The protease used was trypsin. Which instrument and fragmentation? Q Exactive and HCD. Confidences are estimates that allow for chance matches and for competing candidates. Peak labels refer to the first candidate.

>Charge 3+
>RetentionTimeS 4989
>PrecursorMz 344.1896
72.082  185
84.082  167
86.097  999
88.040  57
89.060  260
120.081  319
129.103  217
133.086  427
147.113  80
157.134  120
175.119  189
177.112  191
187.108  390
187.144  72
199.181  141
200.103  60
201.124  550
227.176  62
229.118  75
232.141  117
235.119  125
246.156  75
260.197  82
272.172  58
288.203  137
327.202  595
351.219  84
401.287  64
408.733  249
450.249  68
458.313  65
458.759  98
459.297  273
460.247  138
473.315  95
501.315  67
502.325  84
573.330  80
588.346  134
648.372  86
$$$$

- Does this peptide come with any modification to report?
  No, there is none to report.

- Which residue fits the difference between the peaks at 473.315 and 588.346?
  Subtraction gives 115.031, which matches the residue mass of aspartate (D) (115.027).

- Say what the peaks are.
  imm V	72.082
imm K-NH3	84.082
imm L/I	86.097
a1	88.040
y1	175.119
a2	187.108
y2	246.156
y6++	351.219
y7++	408.733
y4	473.315
y5	588.346

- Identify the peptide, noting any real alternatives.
  DVDLDKVAR (confidence 99%)

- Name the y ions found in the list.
  y1, y2, y4, y5, y6 and y7.

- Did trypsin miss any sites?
  The enzyme failed to cut after K6, giving a count of 1.